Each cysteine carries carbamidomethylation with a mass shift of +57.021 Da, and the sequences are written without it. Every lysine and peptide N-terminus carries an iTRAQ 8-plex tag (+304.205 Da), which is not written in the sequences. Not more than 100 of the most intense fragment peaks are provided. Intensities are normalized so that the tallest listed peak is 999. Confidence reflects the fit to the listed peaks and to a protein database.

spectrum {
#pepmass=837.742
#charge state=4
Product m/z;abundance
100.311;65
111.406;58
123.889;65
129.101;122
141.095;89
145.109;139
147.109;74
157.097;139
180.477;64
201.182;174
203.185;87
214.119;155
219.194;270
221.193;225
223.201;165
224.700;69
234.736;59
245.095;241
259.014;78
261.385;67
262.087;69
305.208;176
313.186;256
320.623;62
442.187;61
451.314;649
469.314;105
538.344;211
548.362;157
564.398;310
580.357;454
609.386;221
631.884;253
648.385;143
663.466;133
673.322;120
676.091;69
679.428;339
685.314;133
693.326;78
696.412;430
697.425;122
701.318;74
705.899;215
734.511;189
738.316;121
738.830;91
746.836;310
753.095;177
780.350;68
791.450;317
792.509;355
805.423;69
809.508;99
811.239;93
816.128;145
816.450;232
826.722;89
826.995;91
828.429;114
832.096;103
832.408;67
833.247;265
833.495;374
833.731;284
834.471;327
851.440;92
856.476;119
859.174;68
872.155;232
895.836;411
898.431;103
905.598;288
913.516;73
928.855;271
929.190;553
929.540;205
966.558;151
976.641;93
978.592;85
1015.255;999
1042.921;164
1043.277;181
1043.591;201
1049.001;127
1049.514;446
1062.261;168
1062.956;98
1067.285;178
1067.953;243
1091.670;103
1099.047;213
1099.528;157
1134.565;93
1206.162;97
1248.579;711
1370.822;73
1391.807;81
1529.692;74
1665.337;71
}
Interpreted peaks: y1 at 451.314, y2 at 564.398, y3 at 663.466, y4 at 734.511, y6 at 976.641, y7 at 1091.670, y16 2+ at 1206.162, b3 2+ at 469.314, b6 2+ at 648.385, b7 2+ at 705.899, b10 2+ at 856.476, b12 3+ at 753.095, b13 3+ at 791.450, b14 3+ at 834.471, b15 3+ at 872.155, b16 3+ at 895.836, b17 3+ at 928.855, b18 3+ at 966.558, parent-H2O 4+ at 833.247, parent-NH3 4+ at 833.495, cleaved tag at 305.208, b17 3+ 13C at 929.190
Call: SKLTQEDETALKDEIAVLK
Assignment confidence: confident, 99%
Runners-up: n/a
PTMs: only the fixed ones
Calculated mass: 3346.9634 Da
Matched intensity: 29%
Backbone bonds with an ion: 11 of 18
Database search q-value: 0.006
Order taken from the database: S1-L3, T4-E6, E8-A10, L11-K12

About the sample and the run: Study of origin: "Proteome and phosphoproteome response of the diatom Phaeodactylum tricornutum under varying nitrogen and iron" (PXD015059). The analysed material came from Phaeodactylum tricornutum. Recorded for this sample: material: cells. Digestion enzyme: trypsin. Mass spectrometer used: LTQ Orbitrap Velos.